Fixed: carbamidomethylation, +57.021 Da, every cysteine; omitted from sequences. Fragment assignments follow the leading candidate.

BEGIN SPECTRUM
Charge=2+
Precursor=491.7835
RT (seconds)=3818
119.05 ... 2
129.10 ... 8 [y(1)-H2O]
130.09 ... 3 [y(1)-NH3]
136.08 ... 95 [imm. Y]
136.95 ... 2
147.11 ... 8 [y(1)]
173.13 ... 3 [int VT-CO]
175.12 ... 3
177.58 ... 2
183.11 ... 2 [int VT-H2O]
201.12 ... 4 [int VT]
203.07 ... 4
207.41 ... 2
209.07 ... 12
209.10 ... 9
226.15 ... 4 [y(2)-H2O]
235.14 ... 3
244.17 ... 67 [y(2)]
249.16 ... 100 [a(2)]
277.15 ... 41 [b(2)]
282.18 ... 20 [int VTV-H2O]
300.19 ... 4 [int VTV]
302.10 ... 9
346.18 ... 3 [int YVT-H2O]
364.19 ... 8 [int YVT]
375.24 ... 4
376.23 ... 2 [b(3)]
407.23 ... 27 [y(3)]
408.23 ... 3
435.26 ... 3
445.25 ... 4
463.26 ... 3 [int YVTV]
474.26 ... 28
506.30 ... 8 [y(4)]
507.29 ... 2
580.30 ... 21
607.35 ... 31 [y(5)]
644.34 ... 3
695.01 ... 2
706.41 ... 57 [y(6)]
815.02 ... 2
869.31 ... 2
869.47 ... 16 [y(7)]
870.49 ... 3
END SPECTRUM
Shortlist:
- LYVTVYPK (99%)
Modified residues: none
Elemental formula: C49H75N9O12
Matched intensity: 80%
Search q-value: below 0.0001
Order not fixed by the main ion series: none

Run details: Experimental condition: organism: Liquorilactobacillus hordei; strain: TMW 1.1822; material: whole culture cells; treatment: none (single culture); time: 10 hour; medium: water kefir medium. Enzymatic digestion was performed using trypsin. MS2 spectra: HCD, acquired on Q Exactive HF.